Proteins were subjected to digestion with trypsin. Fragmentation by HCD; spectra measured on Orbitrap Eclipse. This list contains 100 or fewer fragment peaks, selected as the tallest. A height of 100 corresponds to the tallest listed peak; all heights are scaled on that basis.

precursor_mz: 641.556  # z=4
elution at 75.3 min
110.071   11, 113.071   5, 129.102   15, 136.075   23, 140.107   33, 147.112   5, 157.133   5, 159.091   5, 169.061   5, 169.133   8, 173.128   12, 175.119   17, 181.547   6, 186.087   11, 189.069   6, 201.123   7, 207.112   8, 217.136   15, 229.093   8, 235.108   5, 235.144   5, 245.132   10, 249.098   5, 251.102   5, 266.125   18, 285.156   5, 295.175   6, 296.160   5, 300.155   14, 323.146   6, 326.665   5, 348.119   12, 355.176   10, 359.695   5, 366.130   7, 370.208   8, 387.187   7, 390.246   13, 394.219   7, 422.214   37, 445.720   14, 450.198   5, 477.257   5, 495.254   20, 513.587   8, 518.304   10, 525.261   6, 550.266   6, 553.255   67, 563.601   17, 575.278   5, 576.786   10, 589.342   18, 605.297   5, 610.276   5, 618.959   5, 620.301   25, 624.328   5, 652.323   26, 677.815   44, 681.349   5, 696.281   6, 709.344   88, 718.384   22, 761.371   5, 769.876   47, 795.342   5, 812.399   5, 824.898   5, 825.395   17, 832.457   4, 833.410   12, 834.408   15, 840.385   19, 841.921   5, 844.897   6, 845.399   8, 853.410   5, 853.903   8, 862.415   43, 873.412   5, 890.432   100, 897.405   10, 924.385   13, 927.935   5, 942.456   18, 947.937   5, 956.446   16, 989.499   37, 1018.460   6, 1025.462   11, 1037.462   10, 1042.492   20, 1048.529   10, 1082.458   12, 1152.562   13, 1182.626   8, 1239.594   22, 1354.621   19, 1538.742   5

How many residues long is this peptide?
The peptide is 23 residues long.

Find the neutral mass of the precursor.
Neutral mass = 4 × (m/z − 1.00728) = 2562.195 Da.

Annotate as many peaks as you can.
y1+ 175.119, y3+ 390.246, y4+ 518.304, y5+ 589.342, y5++ 295.175, y6+ 718.384, y6++ 359.695, y7+ 833.410, y8+ 890.432, y8++ 445.720, y9+ 989.499, y9++ 495.254, y10+ 1152.562, y10++ 576.786, y11+ 1239.594, y11++ 620.301, y12+ 1354.621, y12++ 677.815, y13+ 1538.742, y13++ 769.876, y13+++ 513.587, y15++ 862.415, y15+++ 575.278, y16++ 927.935, y16+++ 618.959, y17++ 956.446, b2+ 266.125, b3+ 323.146, b4+ 422.214, b5+ 553.255, b6+ 652.323, b6++ 326.665, b7+ 709.344, b7++ 355.176, b8+ 840.385, b9+ 897.405, b10+ 1025.462, b11++ 605.297, y8-NH3+ 873.412, y14-H2O++ 824.898, y14-NH3++ 825.395, y15-H2O++ 853.410, y15-NH3++ 853.903, y17-NH3++ 947.937, b2-NH3+ 249.098, a4+ 394.219, a5+ 525.261, a6+ 624.328, a7+ 681.349, internal-QG 186.087, internal-GM 189.069, internal-SY 251.102, internal-QGV 285.156, internal-K[Propionyl]D 300.155, internal-DSY-H2O 348.119, internal-DSY 366.130, internal-GQK[Propionyl] 370.208, internal-K[Propionyl]DS 387.187, imm H 110.071, imm Y 136.075

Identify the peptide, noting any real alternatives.
1) HQGVMVGMGQK[Propionyl]DSYVGDEAQSKR (90%)

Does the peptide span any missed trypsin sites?
Yes: after K22 (1 in all).

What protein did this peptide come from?
Actin, cytoplasmic 2 (ACTG1, P63261, Homo sapiens), residues 40 to 62 (shared; other genes: 5).